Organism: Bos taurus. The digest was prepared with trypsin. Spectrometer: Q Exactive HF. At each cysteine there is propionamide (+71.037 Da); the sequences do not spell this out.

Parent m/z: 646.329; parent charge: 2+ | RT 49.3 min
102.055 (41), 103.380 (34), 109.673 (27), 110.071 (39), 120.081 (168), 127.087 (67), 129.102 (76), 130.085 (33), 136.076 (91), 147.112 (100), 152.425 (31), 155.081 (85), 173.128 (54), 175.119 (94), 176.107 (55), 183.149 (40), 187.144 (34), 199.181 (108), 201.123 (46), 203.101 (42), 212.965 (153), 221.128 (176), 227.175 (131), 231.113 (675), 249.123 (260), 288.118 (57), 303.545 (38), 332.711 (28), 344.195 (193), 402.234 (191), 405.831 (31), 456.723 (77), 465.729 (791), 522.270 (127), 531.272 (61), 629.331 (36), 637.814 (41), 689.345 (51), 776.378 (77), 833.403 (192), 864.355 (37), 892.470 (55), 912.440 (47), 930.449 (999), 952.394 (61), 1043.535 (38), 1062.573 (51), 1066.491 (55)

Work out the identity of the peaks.
147.11 -> y1+, 402.23 -> y4+, 531.27 -> y5+, 689.35 -> y7+, 776.38 -> y8+, 833.40 -> y9+, 930.45 -> y10+, 465.73 -> y10++, 1043.54 -> y11+, 522.27 -> y11++, 249.12 -> b2+, 129.10 -> y1-H2O+, 130.09 -> y1-NH3+, 912.44 -> y10-H2O+, 456.72 -> y10-H2O++, 231.11 -> b2-H2O+, 344.20 -> b3-H2O+, 221.13 -> a2+, 637.81 -> precursor-NH3++, 127.09 -> int. PG-CO, 155.08 -> int. PG, 288.12 -> int. GTE, 102.06 -> E immonium, 120.08 -> F immonium

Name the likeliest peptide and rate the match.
{"FTLPGSGTEGPTK": 0.99}

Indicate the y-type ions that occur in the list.
y1, y4, y5, y7, y8, y9, y10 and y11.

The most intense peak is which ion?
m/z 930.449 corresponds to y10+, i.e. the last 10 residues (PGSGTEGPTK), charge 1+.

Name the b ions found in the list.
b2.

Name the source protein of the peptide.
Protein rogdi homolog (ROGDI, Q148F6), residues 45 to 57.